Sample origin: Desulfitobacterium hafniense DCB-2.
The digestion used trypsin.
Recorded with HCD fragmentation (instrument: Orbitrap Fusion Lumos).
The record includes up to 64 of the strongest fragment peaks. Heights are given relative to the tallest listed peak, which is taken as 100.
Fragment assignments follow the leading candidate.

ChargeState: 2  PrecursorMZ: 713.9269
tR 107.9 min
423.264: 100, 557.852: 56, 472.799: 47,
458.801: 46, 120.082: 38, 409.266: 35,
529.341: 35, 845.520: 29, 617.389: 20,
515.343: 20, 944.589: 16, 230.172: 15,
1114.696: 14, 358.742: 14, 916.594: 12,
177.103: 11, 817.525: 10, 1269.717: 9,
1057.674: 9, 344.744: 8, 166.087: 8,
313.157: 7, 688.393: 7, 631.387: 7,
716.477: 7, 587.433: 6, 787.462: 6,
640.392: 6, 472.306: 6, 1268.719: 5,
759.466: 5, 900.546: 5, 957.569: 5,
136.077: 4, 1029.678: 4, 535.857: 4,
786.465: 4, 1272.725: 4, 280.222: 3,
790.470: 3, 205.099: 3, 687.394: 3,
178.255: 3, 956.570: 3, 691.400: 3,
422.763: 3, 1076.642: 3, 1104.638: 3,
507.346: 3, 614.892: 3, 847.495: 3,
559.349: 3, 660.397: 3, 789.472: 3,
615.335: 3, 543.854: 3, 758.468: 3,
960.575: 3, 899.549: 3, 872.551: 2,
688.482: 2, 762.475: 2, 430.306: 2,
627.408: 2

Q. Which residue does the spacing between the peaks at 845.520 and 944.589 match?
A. The separation is 99.069, consistent with valine (V) at residue mass 99.068.

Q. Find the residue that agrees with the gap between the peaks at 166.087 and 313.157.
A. Subtraction gives 147.070, which matches the residue mass of phenylalanine (F) (147.068).

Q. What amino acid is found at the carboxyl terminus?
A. Phenylalanine, symbol F.

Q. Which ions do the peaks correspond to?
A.
166.087 y1 +F
313.157 y2 +F
587.433 b1 +[+229.1629]-K[+229.1629]
716.477 b2 +E
845.520 b3 +E
944.589 b4 +V
472.799 b4++
1057.674 b5 +L
529.341 b5++
1114.696 b6 +G
557.852 b6++
631.387 b7++ +F
688.482 a2
817.525 a3
916.594 a4
1029.678 a5
177.103 internal GF-CO
205.099 internal GF
120.082 imm. F
230.172 whole tag

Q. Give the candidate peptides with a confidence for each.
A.
1) [+229.1629]-K[+229.1629]EEVLGFF (confidence 99%)